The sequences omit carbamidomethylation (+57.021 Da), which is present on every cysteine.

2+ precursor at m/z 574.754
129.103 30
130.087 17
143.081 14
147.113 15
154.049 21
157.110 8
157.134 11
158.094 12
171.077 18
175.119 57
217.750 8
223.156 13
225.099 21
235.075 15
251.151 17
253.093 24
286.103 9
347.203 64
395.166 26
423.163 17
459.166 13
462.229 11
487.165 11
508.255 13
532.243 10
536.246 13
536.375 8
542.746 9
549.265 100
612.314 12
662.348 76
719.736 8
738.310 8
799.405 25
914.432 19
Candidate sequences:
#1 SM[+15.9949]DHLSDTAR [99%]
Mods: oxidation on M2
Calculated monoisotopic mass: 1147.4928 Da
Share of listed intensity explained: 73%
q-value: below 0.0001
Protein: Membrane protein (PMI2647, B4EY15)
Protein positions: 588-597
Organism: Proteus mirabilis
Measured neutral mass: 1147.493 Da
Order not fixed by the main ion series: S1-M2, T8-A9
Marked peaks: 157.110 y1-H2O+, 158.094 y1-NH3+, 171.077 b2-CH4SO+, 175.119 y1+, 223.156 internal-HL-CO, 225.099 internal-DH-CO, 235.075 b2+, 251.151 internal-HL, 253.093 internal-DH, 286.103 b3-CH4SO+, 347.203 y3+, 423.163 b4-CH4SO+, 459.166 a4+, 462.229 y4+, 487.165 b4+, 536.246 b5-CH4SO+, 549.265 y5+, 662.348 y6+, 738.310 b7-CH4SO+, 799.405 y7+, 914.432 y8+

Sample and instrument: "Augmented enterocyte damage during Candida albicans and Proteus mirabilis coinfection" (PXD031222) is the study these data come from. The study covers Candida albicans and Proteus mirabilis HI4320. Conditions of this sample: strain: HI4320; medium: KBM cell culture medium; treatment: none (unconditioned medium); time: 5 h. Enzyme: trypsin. MS instrument: Q Exactive HF.